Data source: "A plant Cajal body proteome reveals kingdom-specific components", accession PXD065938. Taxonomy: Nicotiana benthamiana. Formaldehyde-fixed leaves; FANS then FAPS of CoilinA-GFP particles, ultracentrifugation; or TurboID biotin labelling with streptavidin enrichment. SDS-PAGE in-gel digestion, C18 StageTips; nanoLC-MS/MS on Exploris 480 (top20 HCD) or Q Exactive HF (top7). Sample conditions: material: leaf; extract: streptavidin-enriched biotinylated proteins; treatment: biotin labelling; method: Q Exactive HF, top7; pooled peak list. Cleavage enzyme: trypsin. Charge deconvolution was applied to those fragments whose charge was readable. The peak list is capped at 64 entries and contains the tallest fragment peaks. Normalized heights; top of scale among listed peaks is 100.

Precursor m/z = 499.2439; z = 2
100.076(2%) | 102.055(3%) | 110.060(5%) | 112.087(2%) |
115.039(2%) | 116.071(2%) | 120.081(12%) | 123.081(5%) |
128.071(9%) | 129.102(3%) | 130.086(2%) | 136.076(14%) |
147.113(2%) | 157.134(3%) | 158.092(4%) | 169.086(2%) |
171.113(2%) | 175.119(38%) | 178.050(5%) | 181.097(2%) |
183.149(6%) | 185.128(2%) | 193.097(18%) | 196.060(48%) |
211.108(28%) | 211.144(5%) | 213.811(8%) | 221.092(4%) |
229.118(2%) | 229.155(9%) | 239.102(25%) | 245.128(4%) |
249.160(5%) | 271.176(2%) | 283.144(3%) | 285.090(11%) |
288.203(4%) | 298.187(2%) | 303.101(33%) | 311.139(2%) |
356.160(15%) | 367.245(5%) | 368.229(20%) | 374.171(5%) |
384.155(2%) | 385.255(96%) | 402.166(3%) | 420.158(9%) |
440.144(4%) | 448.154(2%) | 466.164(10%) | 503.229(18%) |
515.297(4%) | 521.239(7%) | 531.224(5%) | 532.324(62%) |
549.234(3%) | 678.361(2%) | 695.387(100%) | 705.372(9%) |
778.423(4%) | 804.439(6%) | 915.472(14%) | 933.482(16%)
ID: (+26)-EM(ox)YFPIR
Assignment confidence: 0.45
Not ruled out: (+26)-EM(ox)YFPLR - 0.45
Neutral mass: 996.473 Da
Ions assigned (top candidate):
- 102.06: imm(E)
- 112.09: imm(R-17)
- 120.08: imm(F)
- 128.07: a1
- 136.08: imm(Y)
- 158.09: y1-17
- 175.12: y1
- 183.15: int PI-28
- 211.14: int PI
- 239.10: b2-64
- 245.13: int FP
- 271.18: y2-17
- 283.14: int YF-28
- 285.09: b2-18
- 288.20: y2
- 303.10: b2
- 311.14: int YF
- 367.25: y3-18
- 368.23: y3-17
- 385.26: y3
- 402.17: b3-64
- 448.15: b3-18
- 466.16: b3
- 515.30: y4-17
- 532.32: y4
- 549.23: b4-64
- 678.36: y5-17
- 695.39: y5
- 778.42: y6-64